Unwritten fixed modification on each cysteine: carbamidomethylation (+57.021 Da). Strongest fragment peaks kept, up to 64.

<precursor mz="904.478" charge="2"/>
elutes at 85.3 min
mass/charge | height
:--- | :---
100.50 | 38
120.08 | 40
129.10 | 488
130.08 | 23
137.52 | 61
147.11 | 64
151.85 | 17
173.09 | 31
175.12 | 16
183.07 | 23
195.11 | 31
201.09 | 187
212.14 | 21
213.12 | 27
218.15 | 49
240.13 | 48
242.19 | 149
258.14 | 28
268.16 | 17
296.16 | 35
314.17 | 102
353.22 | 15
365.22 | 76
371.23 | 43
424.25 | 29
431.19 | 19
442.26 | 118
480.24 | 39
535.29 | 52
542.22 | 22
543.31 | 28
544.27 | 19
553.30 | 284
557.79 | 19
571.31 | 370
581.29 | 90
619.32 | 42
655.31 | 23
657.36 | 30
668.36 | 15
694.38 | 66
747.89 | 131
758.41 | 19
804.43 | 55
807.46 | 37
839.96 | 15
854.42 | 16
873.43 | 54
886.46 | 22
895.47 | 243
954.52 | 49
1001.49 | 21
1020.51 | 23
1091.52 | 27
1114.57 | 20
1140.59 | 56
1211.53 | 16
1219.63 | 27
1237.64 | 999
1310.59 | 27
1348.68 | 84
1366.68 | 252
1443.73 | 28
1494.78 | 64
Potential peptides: {"EALKEPGEFLLTDFAK": 0.99}
Mods: none
Molecular formula: C84H130N18O26
Monoisotopic mass: 1806.9404 Da
Explained intensity: 90%
Bond coverage: 14 of 15
Species: Marchantia polymorpha
Precursor neutral mass: 1806.941 Da
Peak identities: 120.08 = imm F, 129.10 = y1-18, 130.08 = y1-17, 147.11 = y1, 173.09 = a2, 183.07 = b2-18, 201.09 = b2, 218.15 = y2, 240.13 = int KE-18, 242.19 = int LK, 258.14 = int KE, 296.16 = b3-18, 314.17 = b3, 353.22 = int LKE-18, 365.22 = y3, 371.23 = int LKE, 424.25 = b4-18, 431.19 = int PGEF, 442.26 = b4, 480.24 = y4, 543.31 = a5, 544.27 = int PGEFL, 553.30 = b5-18, 557.79 = b10(2+), 571.31 = b5, 581.29 = y5, 619.32 = y11(2+), 657.36 = int PGEFLL, 668.36 = b6, 694.38 = y6, 747.89 = y13(2+), 804.43 = y14(2+), 807.46 = y7, 839.96 = y15(2+), 854.42 = b8, 895.47 = parent-18(2+), 954.52 = y8, 1001.49 = b9, 1114.57 = b10, 1140.59 = y10, 1219.63 = y11-18, 1237.64 = y11, 1348.68 = y12-18, 1366.68 = y12, 1443.73 = b13, 1494.78 = y13

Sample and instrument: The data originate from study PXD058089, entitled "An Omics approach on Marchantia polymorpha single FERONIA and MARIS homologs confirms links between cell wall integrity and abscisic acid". This sample is of Marchantia polymorpha origin. Sample details: run type: fraction series; material: thallus with rhizoids; pooled conditions: Tak-1, Tak-2, Mpfer-1, Mpmri-1; extract: strong cation exchange fractionation; fraction: SCX fraction 8. The digest was prepared with trypsin. Spectra were acquired by HCD fragmentation; the instrument was Q Exactive Plus.